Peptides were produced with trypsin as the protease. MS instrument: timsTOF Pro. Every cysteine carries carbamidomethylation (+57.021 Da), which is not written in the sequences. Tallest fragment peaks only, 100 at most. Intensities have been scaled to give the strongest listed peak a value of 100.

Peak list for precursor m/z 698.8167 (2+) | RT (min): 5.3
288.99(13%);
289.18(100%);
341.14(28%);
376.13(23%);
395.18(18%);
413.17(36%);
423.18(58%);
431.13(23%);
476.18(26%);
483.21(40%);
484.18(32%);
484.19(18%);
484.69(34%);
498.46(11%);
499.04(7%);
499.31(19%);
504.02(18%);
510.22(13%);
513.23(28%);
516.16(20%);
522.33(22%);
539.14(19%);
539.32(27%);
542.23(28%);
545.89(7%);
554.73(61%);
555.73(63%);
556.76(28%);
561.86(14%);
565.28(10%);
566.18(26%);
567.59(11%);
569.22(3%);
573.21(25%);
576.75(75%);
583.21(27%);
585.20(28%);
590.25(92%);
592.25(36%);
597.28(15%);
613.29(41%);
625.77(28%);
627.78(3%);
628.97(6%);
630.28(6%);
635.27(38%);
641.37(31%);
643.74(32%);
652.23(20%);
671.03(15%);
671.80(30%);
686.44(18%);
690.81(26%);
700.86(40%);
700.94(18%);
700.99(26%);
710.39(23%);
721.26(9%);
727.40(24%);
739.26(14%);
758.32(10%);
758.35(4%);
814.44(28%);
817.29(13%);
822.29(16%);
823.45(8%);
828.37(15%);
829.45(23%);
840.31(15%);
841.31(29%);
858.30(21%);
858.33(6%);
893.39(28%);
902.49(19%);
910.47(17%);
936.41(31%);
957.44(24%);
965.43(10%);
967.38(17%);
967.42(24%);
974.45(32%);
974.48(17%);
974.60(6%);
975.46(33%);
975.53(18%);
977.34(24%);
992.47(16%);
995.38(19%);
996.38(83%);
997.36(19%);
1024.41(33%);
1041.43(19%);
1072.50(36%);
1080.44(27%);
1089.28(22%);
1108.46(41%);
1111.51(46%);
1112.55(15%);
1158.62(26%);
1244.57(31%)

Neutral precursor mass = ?
With 1.00728 as the proton mass, (m/z − 1.00728) × 2 = 1395.619 Da.

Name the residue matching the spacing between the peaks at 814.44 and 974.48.
They sit 160.04 apart, and that matches cysteine (C) with carbamidomethylation (residue mass 160.03).

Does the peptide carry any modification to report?
No, none.

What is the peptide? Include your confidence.
1. GPMHCSSTHIAAK (99%)

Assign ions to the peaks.
289.18	y3
539.32	y5
727.40	y7
814.44	y8
974.48	y9
1111.51	y10
423.18	b4
583.21	b5
858.33	b8
995.38	b9
1108.46	b10
554.73	b10^2+
590.25	b11^2+
625.77	b12^2+
710.39	y7-NH3
957.44	y9-NH3
652.23	b6-H2O
739.26	b7-H2O
840.31	b8-H2O
967.38	a9